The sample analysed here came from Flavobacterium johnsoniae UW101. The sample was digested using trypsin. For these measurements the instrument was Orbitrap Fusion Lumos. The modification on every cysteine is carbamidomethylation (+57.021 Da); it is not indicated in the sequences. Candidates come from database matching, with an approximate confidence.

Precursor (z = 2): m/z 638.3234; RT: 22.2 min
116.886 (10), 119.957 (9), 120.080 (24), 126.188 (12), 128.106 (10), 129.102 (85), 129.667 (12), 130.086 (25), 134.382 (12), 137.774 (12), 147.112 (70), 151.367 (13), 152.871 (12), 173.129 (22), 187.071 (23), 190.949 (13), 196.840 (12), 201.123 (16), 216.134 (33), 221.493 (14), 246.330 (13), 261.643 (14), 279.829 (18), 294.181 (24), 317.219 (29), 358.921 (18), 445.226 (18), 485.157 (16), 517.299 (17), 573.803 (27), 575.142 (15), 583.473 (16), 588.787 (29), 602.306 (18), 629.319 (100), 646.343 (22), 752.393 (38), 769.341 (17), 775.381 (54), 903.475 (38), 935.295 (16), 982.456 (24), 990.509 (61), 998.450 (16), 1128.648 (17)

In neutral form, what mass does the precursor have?
Subtract 1.00728 from the m/z and multiply the result by 2: 1274.632 Da.

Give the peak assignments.
y1-H2O at 129.102, y1-NH3 at 130.086, y1 at 147.112, b2 at 187.071, internal SK at 216.134, y3 at 317.219, y5 at 517.299, y11^2+ at 573.803, p-H2O^2+ at 629.319, y6 at 646.343, y7 at 775.381, y8 at 903.475, y9 at 990.509, b10-H2O at 998.450

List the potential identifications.
EGVSKEEAEGLK
Estimated confidence: 0.99

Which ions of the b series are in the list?
b2.

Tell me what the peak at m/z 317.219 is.
The peak at m/z 317.219 comes from y3, that is, the last 3 residues (GLK), charge 1+.